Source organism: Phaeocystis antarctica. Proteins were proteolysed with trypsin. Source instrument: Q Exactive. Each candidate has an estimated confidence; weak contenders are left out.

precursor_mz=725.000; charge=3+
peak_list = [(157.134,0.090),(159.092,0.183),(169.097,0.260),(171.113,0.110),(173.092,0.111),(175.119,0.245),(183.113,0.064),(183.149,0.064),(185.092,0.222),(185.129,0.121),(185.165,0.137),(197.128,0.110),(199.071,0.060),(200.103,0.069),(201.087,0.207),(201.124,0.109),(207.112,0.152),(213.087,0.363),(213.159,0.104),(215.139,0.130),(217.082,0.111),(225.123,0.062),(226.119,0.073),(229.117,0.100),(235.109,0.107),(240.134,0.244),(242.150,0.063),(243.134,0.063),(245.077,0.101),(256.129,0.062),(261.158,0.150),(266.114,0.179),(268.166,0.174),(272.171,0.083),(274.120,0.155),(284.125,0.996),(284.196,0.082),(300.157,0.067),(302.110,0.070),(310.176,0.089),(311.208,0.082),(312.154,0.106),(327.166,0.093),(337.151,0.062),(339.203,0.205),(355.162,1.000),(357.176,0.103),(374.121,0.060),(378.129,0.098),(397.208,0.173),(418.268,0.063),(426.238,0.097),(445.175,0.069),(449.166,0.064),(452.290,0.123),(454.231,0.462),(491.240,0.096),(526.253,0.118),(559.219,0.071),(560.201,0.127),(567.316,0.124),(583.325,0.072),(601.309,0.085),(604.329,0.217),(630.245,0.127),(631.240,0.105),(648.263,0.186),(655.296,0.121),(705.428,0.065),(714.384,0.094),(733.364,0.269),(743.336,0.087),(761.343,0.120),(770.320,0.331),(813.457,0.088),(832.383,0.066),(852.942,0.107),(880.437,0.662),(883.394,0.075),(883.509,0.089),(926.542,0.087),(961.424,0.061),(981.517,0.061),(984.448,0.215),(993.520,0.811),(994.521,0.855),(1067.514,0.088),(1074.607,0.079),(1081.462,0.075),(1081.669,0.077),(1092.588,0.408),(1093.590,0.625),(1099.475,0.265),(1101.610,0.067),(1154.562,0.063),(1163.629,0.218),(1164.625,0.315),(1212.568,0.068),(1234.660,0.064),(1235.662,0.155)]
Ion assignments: 310.176 [y2] | 397.208 [y3] | 526.253 [y4] | 655.296 [y5] | 770.320 [y6] | 883.394 [y7] | 984.448 [y8] | 1099.475 [y9] | 1212.568 [y10] | 200.103 [b2] | 648.263 [b6] | 761.343 [b7] | 832.383 [b8] | 961.424 [b9] | 1081.462 [y9-H2O] | 445.175 [b4-NH3] | 559.219 [b5-H2O] | 560.201 [b5-NH3] | 630.245 [b6-H2O] | 631.240 [b6-NH3] | 743.336 [b7-H2O]
Peptide call: QAFDDAIAELDTLDEESYK (confidence 99%)
Calculated monoisotopic mass: 2171.9746 Da
Bonds covered: 13 of 18
Neutral mass: 2171.978 Da
Probable co-eluting peptide: DPAAVLFEINMAR (2+, m/z 723.88): 175.119 [y1] | 213.087 [b2] | 284.125 [b3] | 355.162 [b4] | 454.231 [b5] | 491.240 [y4] | 567.316 [b6] | 714.384 [b7] | 733.364 [y6] | 880.437 [y7] | 993.520 [y8] | 1092.588 [y9] | 1163.629 [y10] | 1234.660 [y11]